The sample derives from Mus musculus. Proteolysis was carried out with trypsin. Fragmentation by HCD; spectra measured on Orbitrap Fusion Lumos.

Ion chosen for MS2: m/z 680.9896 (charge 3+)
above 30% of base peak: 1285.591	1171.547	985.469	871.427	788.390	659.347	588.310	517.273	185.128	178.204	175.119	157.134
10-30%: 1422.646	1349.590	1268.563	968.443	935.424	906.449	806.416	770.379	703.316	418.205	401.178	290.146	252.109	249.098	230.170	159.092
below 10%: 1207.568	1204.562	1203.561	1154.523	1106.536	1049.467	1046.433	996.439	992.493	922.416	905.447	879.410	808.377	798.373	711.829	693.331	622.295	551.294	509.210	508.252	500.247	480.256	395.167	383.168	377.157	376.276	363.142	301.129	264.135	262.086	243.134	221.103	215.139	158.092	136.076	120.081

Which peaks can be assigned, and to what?
157.134 = a2, 158.092 = y1-NH3, 159.092 = imm. W, 175.119 = y1, 185.128 = b2, 215.139 = int. LE-CO, 243.134 = int. LE, 252.109 = int. HN, 262.086 = int. NM[Oxidation], 290.146 = y2, 301.129 = int. NW, 377.157 = int. EQH-H2O, 395.167 = int. EQH, 401.178 = y3-NH3, 418.205 = y3, 500.247 = y4-NH3, 508.252 = int. LEQH, 509.210 = int. EQHN, 517.273 = y4, 588.310 = y5, 659.347 = y6, 770.379 = y7-H2O, 788.390 = y7, 806.416 = b7, 871.427 = y8-CH4SO, 935.424 = y8, 985.469 = y9-CH4SO, 992.493 = b8, 1049.467 = y9, 1106.536 = b9, 1171.547 = y10-CH4SO, 1285.591 = y11-CH4SO, 1349.590 = y11, 1422.646 = y12-CH4SO

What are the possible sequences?
LALEQHNWNM[Oxidation]EAAVQDR (99%)